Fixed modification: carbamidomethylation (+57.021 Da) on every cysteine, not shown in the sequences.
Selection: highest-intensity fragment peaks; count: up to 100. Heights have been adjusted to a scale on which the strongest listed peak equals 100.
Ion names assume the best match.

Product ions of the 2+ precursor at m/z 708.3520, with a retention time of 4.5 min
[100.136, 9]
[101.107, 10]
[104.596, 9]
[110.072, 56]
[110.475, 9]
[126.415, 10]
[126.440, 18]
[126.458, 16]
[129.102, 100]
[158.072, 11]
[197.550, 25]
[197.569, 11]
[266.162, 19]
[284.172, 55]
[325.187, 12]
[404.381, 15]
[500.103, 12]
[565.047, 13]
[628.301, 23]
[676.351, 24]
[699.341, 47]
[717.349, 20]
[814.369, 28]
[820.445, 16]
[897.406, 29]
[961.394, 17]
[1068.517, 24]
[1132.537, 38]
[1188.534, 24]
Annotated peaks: 284.172 y2 | 628.301 y6 | 699.341 y7 | 814.369 y8 | 961.394 y9 | 1188.534 y11 | 717.349 b6 | 1132.537 b11 | 129.102 y1-H2O | 266.162 y2-H2O | 897.406 y9-CH4SO | 325.187 b3-NH3 | 101.107 a1 | 676.351 precursor-CH4SO^2+ | 110.072 immonium H
Peptide matches:
- KVNLM(ox)DASGAEHK: 99%
Elemental formula: C58H98N18O21S; Theoretical neutral mass: 1414.6875 Da; Precursor mass error: +1.4 ppm; Share of listed intensity explained: 72%; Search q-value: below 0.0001; Measured neutral mass: 1414.689 Da; Residues the ladder does not order: K1-V2, N3-L4, S8-E11, H12-K13

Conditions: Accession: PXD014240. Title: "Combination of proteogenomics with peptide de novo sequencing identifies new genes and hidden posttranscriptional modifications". The specimen is from Sordaria macrospora. Conditions of this sample: strain: R19027 (wild type); genotype: wild type; genome: PRJNA391581; material: mycelium; time: 7 days; medium: BMM liquid medium; method: trypsin digestion, pH 8. Protein cleavage by trypsin.